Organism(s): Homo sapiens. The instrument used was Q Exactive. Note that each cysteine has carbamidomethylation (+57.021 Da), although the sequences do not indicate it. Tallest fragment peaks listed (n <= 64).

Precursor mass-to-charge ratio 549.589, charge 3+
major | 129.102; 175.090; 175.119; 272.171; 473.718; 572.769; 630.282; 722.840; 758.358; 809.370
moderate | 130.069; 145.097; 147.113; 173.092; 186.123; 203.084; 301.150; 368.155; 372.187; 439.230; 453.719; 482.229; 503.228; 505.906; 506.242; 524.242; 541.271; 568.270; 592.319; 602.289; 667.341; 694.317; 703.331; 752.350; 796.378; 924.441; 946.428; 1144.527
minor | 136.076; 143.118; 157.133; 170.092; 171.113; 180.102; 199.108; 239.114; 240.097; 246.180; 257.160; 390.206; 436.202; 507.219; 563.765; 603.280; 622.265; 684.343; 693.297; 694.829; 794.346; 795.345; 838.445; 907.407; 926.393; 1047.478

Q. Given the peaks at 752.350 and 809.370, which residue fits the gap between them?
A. Observed difference: 57.020. Matching residue: glycine (G). Residue mass: 57.021.

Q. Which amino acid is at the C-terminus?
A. Arginine, i.e. R.

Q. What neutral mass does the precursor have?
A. Evaluating 3 × (m/z − 1.00728) gives 1645.745 Da.

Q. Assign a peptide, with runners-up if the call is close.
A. MAGKDPTHGCGNFVR 0.99

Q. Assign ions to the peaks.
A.
ion	m/z
y1+	175.119
y5+	592.319
y6+	752.350
y7+	809.370
y8+	946.428
y8++	473.718
y9+	1047.478
y9++	524.242
y10+	1144.527
y10++	572.769
y11++	630.282
y13++	722.840
y13+++	482.229
y14++	758.358
y14+++	505.906
b2+	203.084
b5+	503.228
y2-NH3+	257.160
y10-H2O++	563.765
a2+	175.090
int. PT-CO	171.113
int. GK	186.123
int. PT	199.108
int. TH	239.114
int. GKD	301.150
int. AGKD	372.187